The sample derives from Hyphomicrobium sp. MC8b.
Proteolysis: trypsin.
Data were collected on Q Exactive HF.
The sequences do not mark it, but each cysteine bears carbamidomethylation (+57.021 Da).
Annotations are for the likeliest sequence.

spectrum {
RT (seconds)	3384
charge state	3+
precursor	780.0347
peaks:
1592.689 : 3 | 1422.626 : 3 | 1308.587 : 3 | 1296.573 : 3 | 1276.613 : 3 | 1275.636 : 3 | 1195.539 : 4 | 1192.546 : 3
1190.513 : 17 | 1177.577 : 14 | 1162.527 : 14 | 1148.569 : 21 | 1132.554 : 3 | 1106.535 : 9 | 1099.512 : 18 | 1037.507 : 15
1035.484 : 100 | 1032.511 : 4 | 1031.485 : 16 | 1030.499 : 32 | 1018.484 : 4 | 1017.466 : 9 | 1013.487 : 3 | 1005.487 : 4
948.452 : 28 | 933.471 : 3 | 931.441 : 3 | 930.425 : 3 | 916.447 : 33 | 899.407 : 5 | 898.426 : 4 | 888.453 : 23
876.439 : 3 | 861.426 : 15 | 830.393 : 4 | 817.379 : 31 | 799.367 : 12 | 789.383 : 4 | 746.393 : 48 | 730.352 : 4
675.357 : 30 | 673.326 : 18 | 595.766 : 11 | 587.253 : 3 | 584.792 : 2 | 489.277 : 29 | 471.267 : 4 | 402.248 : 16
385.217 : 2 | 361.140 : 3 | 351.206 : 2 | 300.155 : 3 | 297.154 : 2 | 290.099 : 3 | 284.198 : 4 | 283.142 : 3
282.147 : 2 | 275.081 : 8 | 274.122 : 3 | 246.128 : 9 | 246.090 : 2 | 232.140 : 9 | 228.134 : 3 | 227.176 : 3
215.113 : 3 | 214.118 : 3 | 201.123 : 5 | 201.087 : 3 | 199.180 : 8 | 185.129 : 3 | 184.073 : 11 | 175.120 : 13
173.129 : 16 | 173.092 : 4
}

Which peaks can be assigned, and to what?
175.120 y1; 232.140 y2; 402.248 y4; 675.357 y6; 746.393 y7; 861.426 y8; 948.452 y9; 1035.484 y10; 1148.569 y11; 1308.587 y12; 1422.626 y13; 201.123 b2; 471.267 b4; 673.326 b6; 730.352 b7; 817.379 b8; 916.447 b9; 1030.499 b10; 1190.513 b11; 595.766 b11 2+; 1592.689 b15; 215.113 y2-NH3; 385.217 y4-NH3; 931.441 y9-NH3; 1017.466 y10-H2O; 297.154 b3-H2O; 799.367 b8-H2O; 898.426 b9-H2O; 899.407 b9-NH3; 587.253 b11-NH3 2+; 173.129 a2; 789.383 a8; 888.453 a9; 1162.527 a11; 185.129 internal AL; 214.118 internal VN; 228.134 internal LN; 246.128 internal CI-CO; 274.122 internal CI; 275.081 internal NC; 290.099 internal SSD; 300.155 internal DAL

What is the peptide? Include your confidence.
SLNRSDGSVNCISSDALCGLGR, probability 99%

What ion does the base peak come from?
You are looking at y10 at m/z 1035.484, which corresponds to the last 10 residues (SSDALCGLGR), charge 1+.

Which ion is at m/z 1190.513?
Ion b11 is the peak at m/z 1190.513: the first 11 residues (SLNRSDGSVNC), charge 1+.

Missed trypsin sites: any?
1 altogether: after R4.